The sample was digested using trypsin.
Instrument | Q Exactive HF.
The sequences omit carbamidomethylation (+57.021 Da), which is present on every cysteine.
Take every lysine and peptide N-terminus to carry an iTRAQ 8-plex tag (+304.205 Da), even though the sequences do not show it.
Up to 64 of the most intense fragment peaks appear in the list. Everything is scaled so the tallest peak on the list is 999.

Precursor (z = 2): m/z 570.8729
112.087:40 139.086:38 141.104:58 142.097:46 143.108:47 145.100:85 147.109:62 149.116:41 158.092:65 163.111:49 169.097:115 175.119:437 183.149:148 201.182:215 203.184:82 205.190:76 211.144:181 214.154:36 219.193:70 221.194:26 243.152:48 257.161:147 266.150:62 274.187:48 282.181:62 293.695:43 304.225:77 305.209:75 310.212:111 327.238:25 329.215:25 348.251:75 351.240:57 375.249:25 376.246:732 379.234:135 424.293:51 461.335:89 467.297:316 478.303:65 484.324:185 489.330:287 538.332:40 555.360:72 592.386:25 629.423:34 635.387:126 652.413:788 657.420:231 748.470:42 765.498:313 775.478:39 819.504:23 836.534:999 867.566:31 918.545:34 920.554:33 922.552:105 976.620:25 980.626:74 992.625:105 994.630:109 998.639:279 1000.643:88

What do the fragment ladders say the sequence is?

A neutral mass of 1139.731 Da follows from the precursor at m/z 570.8729 with charge 2+.

y series, reading in from the C-terminus, initial value water plus a proton (19.018):
y1 175.119: +156.101 = R
y2 274.187: +99.068 = V
y4 484.324: +210.137 = a gap that fits L/I + P (order open)
y5 555.360: +71.036 = A
y6 652.413: +97.053 = P
y7 765.498: +113.085 = L/I
Beyond the last y ion, up to the whole peptide (MH+): 375.24 = A with the terminal +304.21

b series from the N-terminal end, starting value H+ (1.007):
b1 376.246: +375.239 = A with the terminal +304.21
b2 489.330: +113.084 = L/I
b4 657.420: +168.090 = a gap that fits A + P (order open)
b6 867.566: +210.146 = a gap that fits L/I + P (order open)
Step from the final b ion to the whole peptide (MH+ - H2O): 255.16 = a gap that fits R + V (order open)

What the steps support is ALPA[gap 210.146]VR; they leave the rest open. L stands for leucine or isoleucine, which have the same mass.

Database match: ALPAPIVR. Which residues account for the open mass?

- PI: calculated 210.137, observed 210.146
The peptide's calculated mass is 1139.733 Da.

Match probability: 0.99
Assigned peaks:
175.12 → y1
274.19 → y2
484.32 → y4
555.36 → y5
652.41 → y6
765.50 → y7
376.25 → b1
489.33 → b2
657.42 → b4
867.57 → b6
158.09 → y1-NH3
257.16 → y2-NH3
467.30 → y4-NH3
538.33 → y5-NH3
635.39 → y6-NH3
748.47 → y7-NH3
348.25 → a1
461.34 → a2
169.10 → int. PA
183.15 → int. LP-CO
211.14 → int. LP
266.15 → int. PAP
282.18 → int. LPA
310.21 → int. PIV
379.23 → int. LPAP
478.30 → int. PAPIV
112.09 → immonium R-NH3